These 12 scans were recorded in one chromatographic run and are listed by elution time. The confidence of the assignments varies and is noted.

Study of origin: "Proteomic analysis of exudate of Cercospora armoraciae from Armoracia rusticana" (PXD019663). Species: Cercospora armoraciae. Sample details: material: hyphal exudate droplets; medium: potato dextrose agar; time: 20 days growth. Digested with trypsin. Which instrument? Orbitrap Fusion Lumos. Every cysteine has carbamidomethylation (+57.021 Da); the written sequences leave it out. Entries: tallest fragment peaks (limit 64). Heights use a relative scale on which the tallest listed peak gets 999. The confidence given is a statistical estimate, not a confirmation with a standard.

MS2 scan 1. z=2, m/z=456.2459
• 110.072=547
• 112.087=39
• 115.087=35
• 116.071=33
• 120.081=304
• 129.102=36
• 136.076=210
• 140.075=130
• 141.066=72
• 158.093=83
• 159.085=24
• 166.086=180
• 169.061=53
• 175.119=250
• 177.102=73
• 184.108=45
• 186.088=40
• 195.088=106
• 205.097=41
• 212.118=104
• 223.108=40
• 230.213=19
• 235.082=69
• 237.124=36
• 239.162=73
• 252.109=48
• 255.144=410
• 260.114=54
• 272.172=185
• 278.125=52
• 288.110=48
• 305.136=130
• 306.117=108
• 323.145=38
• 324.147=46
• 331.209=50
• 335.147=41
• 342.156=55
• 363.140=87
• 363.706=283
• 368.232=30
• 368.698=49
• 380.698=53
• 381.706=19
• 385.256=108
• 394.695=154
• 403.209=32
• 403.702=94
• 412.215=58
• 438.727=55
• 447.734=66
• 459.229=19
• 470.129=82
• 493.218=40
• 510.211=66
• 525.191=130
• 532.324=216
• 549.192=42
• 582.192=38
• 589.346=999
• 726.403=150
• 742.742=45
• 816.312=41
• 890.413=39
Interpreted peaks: 110.072 -> imm(H) | 112.087 -> imm(R-NH3) | 120.081 -> imm(F) | 158.093 -> a2+ | 169.061 -> b2-NH3+ | 175.119 -> y1+ | 177.102 -> GF-CO internal | 186.088 -> b2+ | 195.088 -> HG internal | 205.097 -> GF internal | 252.109 -> NH internal | 255.144 -> y2-NH3+ | 272.172 -> y2+ | 305.136 -> b3-H2O+ | 306.117 -> b3-NH3+ | 323.145 -> b3+ | 342.156 -> HGF internal | 363.140 -> b4-NH3+ | 363.706 -> y6++ | 368.232 -> y3-NH3+ | 385.256 -> y3+ | 412.215 -> y7-NH3++ | 447.734 -> prec-NH3++ | 510.211 -> b5-NH3+ | 532.324 -> y4+ | 589.346 -> y5+ | 726.403 -> y6+
Best match: ANHGFLPR (confidence 50%); ANHGFIPR (confidence 50%)

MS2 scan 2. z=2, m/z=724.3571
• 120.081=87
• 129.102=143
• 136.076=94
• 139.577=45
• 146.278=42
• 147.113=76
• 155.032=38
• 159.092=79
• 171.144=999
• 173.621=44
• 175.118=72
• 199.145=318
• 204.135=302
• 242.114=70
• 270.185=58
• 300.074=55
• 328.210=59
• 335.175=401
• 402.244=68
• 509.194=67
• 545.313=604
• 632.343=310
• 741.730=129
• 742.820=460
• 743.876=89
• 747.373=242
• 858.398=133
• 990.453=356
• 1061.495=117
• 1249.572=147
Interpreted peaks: 129.102 -> y1-H2O+ | 147.113 -> y1+ | 199.145 -> b2+ | 204.135 -> y2+ | 335.175 -> y3+ | 545.313 -> y5+ | 632.343 -> y6+ | 747.373 -> y7+ | 858.398 -> y8-NH3+ | 990.453 -> y9+ | 1061.495 -> y10+ | 1249.572 -> y12+
Best match: VVSTAN(+0.98)QDSPLMGK (confidence 90%); VVSTANQ(+0.98)DSPLMGK (confidence 10%)
Formula: C60H102N16O23S | Monoisotopic mass: 1446.7024 Da | Matched intensity: 55% | Bonds covered: 9 of 13 | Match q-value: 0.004

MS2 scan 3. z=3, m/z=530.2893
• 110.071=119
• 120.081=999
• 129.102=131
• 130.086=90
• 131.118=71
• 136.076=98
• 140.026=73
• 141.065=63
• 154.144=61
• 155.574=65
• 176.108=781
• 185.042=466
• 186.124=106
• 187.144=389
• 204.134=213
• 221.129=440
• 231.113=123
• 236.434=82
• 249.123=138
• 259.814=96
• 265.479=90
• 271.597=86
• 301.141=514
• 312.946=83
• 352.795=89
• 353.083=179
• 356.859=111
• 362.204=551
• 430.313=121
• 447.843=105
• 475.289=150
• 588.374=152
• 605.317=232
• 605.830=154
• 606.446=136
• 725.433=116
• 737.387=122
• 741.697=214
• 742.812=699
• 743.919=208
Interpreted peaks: 110.071 -> imm(H) | 120.081 -> imm(F) | 129.102 -> y1-H2O+ | 130.086 -> y1-NH3+ | 186.124 -> y2-H2O+ | 204.134 -> y2+ | 221.129 -> a2+ | 231.113 -> b2-H2O+ | 249.123 -> b2+ | 362.204 -> b3+ | 475.289 -> y5+ | 588.374 -> y6+ | 605.317 -> b11-NH3++ | 725.433 -> y7+
Best match: FTLQGTNTHLIGTGK with an M+1 precursor (confidence 90%)
Formula: C70H114N20O22 | Monoisotopic mass: 1586.8417 Da | Matched intensity: 41% | Bonds covered: 6 of 14 | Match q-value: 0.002

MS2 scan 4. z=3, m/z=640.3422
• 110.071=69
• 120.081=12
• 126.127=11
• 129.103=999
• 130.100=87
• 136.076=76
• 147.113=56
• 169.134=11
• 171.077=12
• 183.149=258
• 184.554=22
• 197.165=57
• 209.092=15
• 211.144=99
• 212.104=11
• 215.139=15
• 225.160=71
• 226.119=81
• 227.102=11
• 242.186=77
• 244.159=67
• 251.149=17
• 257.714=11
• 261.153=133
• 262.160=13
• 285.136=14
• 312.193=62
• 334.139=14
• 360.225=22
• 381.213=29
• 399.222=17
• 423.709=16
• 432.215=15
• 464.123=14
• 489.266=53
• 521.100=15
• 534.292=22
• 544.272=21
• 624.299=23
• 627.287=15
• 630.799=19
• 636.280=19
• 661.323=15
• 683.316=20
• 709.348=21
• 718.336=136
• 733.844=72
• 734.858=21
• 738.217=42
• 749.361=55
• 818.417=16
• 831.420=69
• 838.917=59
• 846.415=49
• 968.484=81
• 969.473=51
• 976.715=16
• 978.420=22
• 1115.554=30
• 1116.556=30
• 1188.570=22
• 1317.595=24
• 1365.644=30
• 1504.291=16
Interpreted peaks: 110.071 -> imm(H) | 120.081 -> imm(F) | 129.103 -> y1-H2O+ | 136.076 -> imm(Y) | 147.113 -> y1+ | 225.160 -> b2-NH3+ | 242.186 -> b2+ | 261.153 -> y2+ | 312.193 -> b6-NH3++ | 360.225 -> y3+ | 399.222 -> PLTS internal | 489.266 -> y4+ | 630.799 -> y11-H2O++ | 661.323 -> y6+ | 683.316 -> y12++ | 718.336 -> y7+ | 733.844 -> y13++ | 831.420 -> y8+ | 838.917 -> y15++ | 968.484 -> y9+ | 1115.554 -> y10+ | 1116.556 -> y10+ isotope | 1365.644 -> y12+
Best match: LKPLTSYFHLGGDEVNK with an M+1 precursor (confidence 99%)
Formula: C88H136N22O26 | Monoisotopic mass: 1916.9996 Da | Matched intensity: 62% | Bonds covered: 12 of 16 | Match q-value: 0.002

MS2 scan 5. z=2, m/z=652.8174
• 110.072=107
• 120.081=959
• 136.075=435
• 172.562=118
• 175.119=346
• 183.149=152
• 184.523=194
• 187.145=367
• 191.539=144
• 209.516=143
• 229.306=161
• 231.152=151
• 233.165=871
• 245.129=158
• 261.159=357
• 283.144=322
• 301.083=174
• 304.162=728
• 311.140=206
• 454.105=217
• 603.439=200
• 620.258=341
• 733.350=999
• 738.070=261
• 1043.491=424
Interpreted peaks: 120.081 -> imm(F) | 136.075 -> imm(Y) | 175.119 -> y1+ | 233.165 -> a2+ | 261.159 -> b2+ | 283.144 -> FY-CO internal | 304.162 -> y2+ | 311.140 -> FY internal | 620.258 -> y6+ | 733.350 -> y7+ | 1043.491 -> y9+
Best match: IFYFISGGDER with an M+1 precursor (confidence 90%)
Formula: C61H86N14O18 | Monoisotopic mass: 1302.6245 Da | Matched intensity: 70% | Bonds covered: 5 of 10 | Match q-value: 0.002 | Source protein: Tat pathway signal sequence domain protein (CKM354_001052800, A0A9P3CTR1)

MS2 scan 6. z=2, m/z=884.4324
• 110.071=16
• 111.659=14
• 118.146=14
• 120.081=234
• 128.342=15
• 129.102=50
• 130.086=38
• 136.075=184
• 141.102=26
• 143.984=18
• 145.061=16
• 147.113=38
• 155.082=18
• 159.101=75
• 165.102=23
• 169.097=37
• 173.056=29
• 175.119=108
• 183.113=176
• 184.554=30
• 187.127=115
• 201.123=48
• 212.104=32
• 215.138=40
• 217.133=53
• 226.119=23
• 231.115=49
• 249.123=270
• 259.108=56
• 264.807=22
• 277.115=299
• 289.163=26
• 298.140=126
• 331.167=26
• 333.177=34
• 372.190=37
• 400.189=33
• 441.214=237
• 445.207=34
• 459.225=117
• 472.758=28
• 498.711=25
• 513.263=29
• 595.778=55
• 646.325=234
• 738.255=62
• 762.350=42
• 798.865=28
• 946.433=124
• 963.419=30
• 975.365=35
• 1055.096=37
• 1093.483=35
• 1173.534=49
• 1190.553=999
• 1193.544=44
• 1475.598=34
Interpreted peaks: 120.081 -> imm(F) | 175.119 -> y1+ | 183.113 -> LS-H2O internal | 201.123 -> LS internal | 249.123 -> a2+ | 259.108 -> b2-H2O+ | 277.115 -> b2+ | 289.163 -> y2+ | 372.190 -> b3-H2O+ | 400.189 -> y3-NH3+ | 445.207 -> y8++ | 459.225 -> b4-H2O+ | 595.778 -> y11++ | 646.325 -> y6+ | 946.433 -> y9+ | 1093.483 -> y10+ | 1173.534 -> y11-NH3+ | 1190.553 -> y11+
Best match: EFLSVPFGQDTAGQNR with an M+2 precursor (confidence 99%)
Formula: C77H116N22O26 | Monoisotopic mass: 1764.8431 Da | Matched intensity: 62% | Bonds covered: 8 of 15 | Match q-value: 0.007

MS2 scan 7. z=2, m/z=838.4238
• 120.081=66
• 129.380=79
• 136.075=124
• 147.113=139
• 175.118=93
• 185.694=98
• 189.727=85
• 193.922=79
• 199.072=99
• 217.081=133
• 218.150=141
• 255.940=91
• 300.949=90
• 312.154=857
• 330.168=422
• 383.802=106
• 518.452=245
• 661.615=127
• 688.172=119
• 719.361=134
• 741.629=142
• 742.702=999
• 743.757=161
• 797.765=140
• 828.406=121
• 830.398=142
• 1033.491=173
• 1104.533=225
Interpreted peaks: 147.113 -> y1+ | 199.072 -> b2-H2O+ | 217.081 -> b2+ | 218.150 -> y2+ | 312.154 -> b3-H2O+ | 330.168 -> b3+ | 719.361 -> y7+ | 830.398 -> y8-NH3+ | 1033.491 -> y9+ | 1104.533 -> y10+
Best match: DTIIQAWQSDEAVAK with an M+1 precursor (confidence 99%)
Formula: C73H115N19O26 | Monoisotopic mass: 1673.8261 Da | Matched intensity: 45% | Bonds covered: 7 of 14 | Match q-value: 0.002

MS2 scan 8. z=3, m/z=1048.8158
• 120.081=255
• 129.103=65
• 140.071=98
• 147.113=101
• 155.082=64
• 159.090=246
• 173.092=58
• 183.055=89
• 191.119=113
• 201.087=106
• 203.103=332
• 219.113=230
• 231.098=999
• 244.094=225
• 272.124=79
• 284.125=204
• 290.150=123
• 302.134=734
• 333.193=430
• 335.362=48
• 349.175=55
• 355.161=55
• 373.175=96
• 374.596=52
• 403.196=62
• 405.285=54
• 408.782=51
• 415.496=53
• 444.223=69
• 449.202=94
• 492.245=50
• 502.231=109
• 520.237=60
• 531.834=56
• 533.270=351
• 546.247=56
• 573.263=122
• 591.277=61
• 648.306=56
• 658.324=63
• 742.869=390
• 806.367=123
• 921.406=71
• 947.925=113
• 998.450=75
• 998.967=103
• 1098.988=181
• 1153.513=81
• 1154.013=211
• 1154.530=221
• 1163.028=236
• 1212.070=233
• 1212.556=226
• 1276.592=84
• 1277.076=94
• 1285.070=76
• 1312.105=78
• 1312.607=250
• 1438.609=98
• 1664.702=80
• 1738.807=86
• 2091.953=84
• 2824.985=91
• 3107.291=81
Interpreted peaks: 120.081 -> imm(F) | 129.103 -> y1-H2O+ | 147.113 -> y1+ | 155.082 -> PG internal | 159.090 -> imm(W) | 173.092 -> EA-CO internal | 191.119 -> AF-CO internal | 201.087 -> EA internal | 203.103 -> a2+ | 219.113 -> AF internal | 231.098 -> b2+ | 272.124 -> AAE internal | 284.125 -> b3-H2O+ | 290.150 -> AFA internal | 302.134 -> b3+ | 333.193 -> y2+ | 444.223 -> y3-H2O+ | 449.202 -> b4+ | 492.245 -> a5+ | 502.231 -> b5-H2O+ | 520.237 -> b5+ | 533.270 -> y4+ | 573.263 -> b6-H2O+ | 591.277 -> b6+ | 648.306 -> y5+ | 742.869 -> b14-NH3++ | 806.367 -> y7+ | 921.406 -> y8+ | 998.967 -> y18++ | 1098.988 -> y20++ | 1154.013 -> y21-H2O++ | 1163.028 -> y21++ | 1212.556 -> y22++ | 1277.076 -> y23++ | 1312.607 -> y24++ | 1438.609 -> y13+
Best match: TEAFAAEVQAETRPGFSN(+0.98)VSEDASDAEWK with an M+1 precursor (confidence 70%); TEAFAAEVQAETRPGFSNVSEDASDAEWK with an M+2 precursor (confidence 15%)

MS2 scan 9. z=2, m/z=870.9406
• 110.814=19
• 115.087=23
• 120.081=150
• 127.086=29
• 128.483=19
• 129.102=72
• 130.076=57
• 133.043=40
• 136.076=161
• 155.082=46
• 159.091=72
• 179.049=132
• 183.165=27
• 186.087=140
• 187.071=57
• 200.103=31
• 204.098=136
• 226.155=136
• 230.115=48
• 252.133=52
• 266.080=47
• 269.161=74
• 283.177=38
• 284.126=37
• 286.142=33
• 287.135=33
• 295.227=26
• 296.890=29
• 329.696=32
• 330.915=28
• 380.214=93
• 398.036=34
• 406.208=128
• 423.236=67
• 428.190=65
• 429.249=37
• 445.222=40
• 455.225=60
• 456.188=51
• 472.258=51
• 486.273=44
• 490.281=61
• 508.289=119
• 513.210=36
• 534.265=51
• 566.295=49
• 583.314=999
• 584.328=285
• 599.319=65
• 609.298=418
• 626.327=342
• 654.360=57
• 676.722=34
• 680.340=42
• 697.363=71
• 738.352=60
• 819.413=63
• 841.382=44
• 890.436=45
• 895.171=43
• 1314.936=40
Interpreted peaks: 159.091 -> imm(W) | 186.087 -> y2-H2O+ | 187.071 -> y2-NH3+ | 204.098 -> y2+ | 230.115 -> b2+ | 252.133 -> PGP internal | 283.177 -> GPK internal | 284.126 -> DAP internal | 287.135 -> b3+ | 429.249 -> y4+ | 456.188 -> b4-NH3+ | 486.273 -> y5+ | 508.289 -> PGPKQ internal | 566.295 -> y6-NH3+ | 583.314 -> y6+ | 654.360 -> y7+ | 841.382 -> b8-NH3+
Best match: QTGWTIGNLDAPGPKQG with an M+1 precursor (confidence 90%)
Formula: C76H118N22O25 | Monoisotopic mass: 1738.8638 Da | Matched intensity: 37% | Bonds covered: 7 of 16 | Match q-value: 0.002 | Source protein: Ecp2 effector protein-like domain-containing protein (CB0940_10038, A0A2G5HUF3)

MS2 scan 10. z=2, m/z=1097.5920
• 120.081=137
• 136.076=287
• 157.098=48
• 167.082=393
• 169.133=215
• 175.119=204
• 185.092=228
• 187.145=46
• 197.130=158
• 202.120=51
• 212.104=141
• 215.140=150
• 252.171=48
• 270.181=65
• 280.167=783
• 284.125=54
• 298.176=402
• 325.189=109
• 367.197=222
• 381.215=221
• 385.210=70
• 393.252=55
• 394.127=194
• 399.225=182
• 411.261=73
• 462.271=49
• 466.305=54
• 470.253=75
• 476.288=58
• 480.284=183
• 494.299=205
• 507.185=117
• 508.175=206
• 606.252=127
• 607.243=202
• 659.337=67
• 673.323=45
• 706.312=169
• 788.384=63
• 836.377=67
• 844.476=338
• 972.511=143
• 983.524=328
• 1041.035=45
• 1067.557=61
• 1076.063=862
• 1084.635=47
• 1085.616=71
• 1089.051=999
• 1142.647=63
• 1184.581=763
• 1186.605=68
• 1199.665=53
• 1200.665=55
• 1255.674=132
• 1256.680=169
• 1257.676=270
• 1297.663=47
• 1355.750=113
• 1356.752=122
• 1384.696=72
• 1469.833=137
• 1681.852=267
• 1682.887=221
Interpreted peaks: 120.081 -> imm(F) | 136.076 -> imm(Y) | 187.145 -> a2+ | 197.130 -> b2-H2O+ | 215.140 -> b2+ | 280.167 -> PSL-H2O internal | 284.125 -> PDA internal | 298.176 -> PSL internal | 381.215 -> b4-H2O+ | 385.210 -> PVTS internal | 399.225 -> b4+ | 411.261 -> LPVT internal | 494.299 -> b5-H2O+ | 659.337 -> y5+ | 788.384 -> y6+ | 972.511 -> y8+ | 1184.581 -> y10+ | 1297.663 -> y11+ | 1384.696 -> y12+ | 1681.852 -> y15+
Best match: ITPSLPVTSIPDAIEFYTTK with an M+1 precursor (confidence 90%)
Formula: C102H161N21O32 | Monoisotopic mass: 2192.1617 Da | Matched intensity: 36% | Bonds covered: 9 of 19 | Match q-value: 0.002 | Source protein: VOC domain-containing protein (CKM354_000812600, A0A9P3FI34)

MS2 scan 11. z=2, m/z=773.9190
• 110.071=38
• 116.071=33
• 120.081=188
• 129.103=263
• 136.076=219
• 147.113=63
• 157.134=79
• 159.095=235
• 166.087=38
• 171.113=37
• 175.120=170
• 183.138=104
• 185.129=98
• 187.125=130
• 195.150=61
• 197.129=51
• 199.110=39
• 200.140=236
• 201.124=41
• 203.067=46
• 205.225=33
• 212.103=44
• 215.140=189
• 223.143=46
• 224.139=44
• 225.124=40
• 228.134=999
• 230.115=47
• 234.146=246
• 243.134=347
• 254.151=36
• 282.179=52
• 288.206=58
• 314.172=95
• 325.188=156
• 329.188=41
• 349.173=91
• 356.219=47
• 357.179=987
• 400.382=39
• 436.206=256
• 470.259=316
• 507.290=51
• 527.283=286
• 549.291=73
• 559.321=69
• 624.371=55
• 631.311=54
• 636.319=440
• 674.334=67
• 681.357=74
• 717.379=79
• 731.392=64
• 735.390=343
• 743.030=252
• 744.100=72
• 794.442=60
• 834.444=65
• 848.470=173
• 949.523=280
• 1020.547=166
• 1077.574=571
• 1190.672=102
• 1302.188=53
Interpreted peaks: 129.103 -> y1-H2O+ | 147.113 -> y1+ | 171.113 -> LG internal | 197.129 -> TI-H2O internal | 200.140 -> a2+ | 201.124 -> SL internal | 203.067 -> SD internal | 212.103 -> GAT-H2O internal | 215.140 -> TI internal | 225.124 -> IE-H2O internal | 228.134 -> b2+ | 230.115 -> GAT internal | 234.146 -> y2+ | 243.134 -> IE internal | 329.188 -> a3+ | 349.173 -> y3+ | 356.219 -> IEL internal | 357.179 -> b3+ | 436.206 -> y4+ | 470.259 -> b4+ | 527.283 -> b5+ | 549.291 -> y5+ | 636.319 -> y6+ | 681.357 -> b7-H2O+ | 717.379 -> y7-H2O+ | 735.390 -> y7+ | 794.442 -> b8-H2O+ | 848.470 -> y8+ | 949.523 -> y9+ | 1020.547 -> y10+ | 1077.574 -> y11+ | 1190.672 -> y12+
Best match: (+43.01)-AIELGATIVSLSDSK (confidence 90%)
Formula: C66H115N17O25 | Monoisotopic mass: 1545.8250 Da | Matched intensity: 72% | Bonds covered: 13 of 14 | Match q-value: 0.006

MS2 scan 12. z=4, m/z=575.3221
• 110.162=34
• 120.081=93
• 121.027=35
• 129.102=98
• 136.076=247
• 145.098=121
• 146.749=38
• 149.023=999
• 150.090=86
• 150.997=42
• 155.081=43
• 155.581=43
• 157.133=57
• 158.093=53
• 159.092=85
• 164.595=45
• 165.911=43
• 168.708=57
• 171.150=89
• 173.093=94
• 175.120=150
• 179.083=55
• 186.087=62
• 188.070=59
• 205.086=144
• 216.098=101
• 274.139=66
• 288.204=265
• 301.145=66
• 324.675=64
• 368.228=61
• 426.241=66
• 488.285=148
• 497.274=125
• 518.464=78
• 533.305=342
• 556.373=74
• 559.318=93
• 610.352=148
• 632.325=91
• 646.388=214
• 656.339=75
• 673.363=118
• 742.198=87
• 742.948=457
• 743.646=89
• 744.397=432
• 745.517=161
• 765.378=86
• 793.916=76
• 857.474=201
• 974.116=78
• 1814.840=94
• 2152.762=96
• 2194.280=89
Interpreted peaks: 145.098 -> a2+ | 155.081 -> b2-H2O+ | 158.093 -> y1-NH3+ | 173.093 -> b2+ | 175.120 -> y1+ | 274.139 -> b3+ | 288.204 -> y2+ | 426.241 -> b5-H2O+ | 488.285 -> y4+ | 497.274 -> b6-H2O+ | 559.318 -> y5+ | 610.352 -> b7-H2O+ | 656.339 -> y6-NH3+ | 673.363 -> y6+ | 744.397 -> y7+ | 857.474 -> y8+
Best match: TATGLALLEATINTAIANAAEIR (confidence 90%)
Formula: C99H172N28O34 | Monoisotopic mass: 2297.2591 Da | Matched intensity: 31% | Bonds covered: 9 of 22 | Source protein: Carboxypeptidase M14B (CB0940_09819, A0A2G5HH90)